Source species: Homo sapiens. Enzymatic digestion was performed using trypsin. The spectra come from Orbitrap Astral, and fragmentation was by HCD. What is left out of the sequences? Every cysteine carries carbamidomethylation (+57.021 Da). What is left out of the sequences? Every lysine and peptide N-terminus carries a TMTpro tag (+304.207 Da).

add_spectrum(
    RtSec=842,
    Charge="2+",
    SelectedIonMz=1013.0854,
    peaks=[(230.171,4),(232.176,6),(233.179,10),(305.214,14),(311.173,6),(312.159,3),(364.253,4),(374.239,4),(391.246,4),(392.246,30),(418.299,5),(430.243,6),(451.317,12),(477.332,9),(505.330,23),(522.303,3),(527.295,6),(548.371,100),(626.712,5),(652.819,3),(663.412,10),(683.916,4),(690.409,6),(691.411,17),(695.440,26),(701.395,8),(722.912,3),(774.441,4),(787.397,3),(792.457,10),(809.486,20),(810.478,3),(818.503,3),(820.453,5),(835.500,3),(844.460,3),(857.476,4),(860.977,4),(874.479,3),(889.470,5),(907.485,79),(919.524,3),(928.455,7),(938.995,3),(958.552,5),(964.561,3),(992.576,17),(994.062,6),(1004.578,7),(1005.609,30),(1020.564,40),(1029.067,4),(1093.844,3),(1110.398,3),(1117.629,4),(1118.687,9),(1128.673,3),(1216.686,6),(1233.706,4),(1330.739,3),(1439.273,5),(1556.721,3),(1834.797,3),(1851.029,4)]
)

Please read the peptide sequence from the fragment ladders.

A precursor at m/z 1013.0854 with charge 2+ means a neutral mass of 2024.156 Da.

Beginning at water plus a proton (19.018), read the y ions from the C-terminus:
y1 451.317: +432.299 = K(+304.21)
y2 548.371: +97.054 = P
y3 695.440: +147.069 = F
y4 809.486: +114.046 = N
y6 1005.609: +196.123 = possibly P + V
y7 1118.687: +113.078 = L/I
y8 1233.706: +115.019 = D
Remainder from the last y ion to MH+: 791.46 = an open gap

Starting from a proton (1.007), the b series reads from the N-terminus:
b1 392.246: +391.239 = S with the terminal +304.21
b2 505.330: +113.084 = L/I
b3 691.411: +186.081 = W
b4 792.457: +101.046 = T
b5 907.485: +115.028 = D
b6 1020.564: +113.079 = L/I
b7 1117.629: +97.065 = P
b8 1216.686: +99.057 = V
b9 1330.739: +114.053 = N
Last b ion to whole peptide (MH+, less water): 676.41 = an open gap

Result: SLWTDIPVNFPK, 2024.159 Da (calculated). The ladders do not distinguish L from I.

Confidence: high
Assignments:
305.214: cleaved tag
311.173: internal PVN
364.253: a1
392.246: b1
451.317: y1
477.332: a2
505.330: b2
548.371: y2
663.412: a3
691.411: b3
695.440: y3
774.441: b4-H2O
792.457: b4
809.486: y4
889.470: b5-H2O
907.485: b5
992.576: a6
1004.578: precursor-NH3(2+)
1005.609: y6
1020.564: b6
1117.629: b7
1118.687: y7
1216.686: b8
1233.706: y8
1330.739: b9